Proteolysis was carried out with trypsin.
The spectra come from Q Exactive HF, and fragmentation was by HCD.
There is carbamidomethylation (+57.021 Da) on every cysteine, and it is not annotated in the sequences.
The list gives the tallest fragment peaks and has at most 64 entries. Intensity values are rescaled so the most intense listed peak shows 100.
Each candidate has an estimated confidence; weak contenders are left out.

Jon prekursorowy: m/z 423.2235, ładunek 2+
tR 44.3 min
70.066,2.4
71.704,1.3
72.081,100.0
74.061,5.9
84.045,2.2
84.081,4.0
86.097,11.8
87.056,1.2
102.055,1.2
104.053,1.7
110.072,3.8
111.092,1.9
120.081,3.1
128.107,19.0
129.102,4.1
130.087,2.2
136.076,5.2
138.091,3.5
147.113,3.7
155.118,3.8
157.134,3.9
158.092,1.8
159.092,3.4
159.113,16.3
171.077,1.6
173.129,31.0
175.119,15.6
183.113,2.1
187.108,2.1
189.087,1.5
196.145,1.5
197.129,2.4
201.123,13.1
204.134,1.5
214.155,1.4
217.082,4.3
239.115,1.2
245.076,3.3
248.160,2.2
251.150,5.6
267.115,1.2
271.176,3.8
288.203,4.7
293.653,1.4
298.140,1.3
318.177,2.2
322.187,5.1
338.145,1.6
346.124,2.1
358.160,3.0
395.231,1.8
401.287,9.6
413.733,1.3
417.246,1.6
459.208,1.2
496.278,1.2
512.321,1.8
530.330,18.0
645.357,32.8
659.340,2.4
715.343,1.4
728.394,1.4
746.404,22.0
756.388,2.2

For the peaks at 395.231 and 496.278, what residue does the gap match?
The spacing of 101.047 matches threonine (T), whose residue mass is 101.048.

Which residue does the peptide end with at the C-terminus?
Lysine [K].

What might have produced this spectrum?
1. SVYTFTK - 98%

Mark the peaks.
72.081 = imm V, 159.113 = a2, 74.061 = imm T, 136.076 = imm Y, 129.102 = y1-H2O, 84.081 = imm K-NH3, 147.113 = y1, 120.081 = imm F, 659.340 = y5, 248.160 = y2, 130.087 = y1-NH3, 187.108 = b2, 395.231 = y3, 496.278 = y4

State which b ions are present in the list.
b2.

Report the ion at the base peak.
Ion imm V is the peak at m/z 72.081: the immonium ion of valine.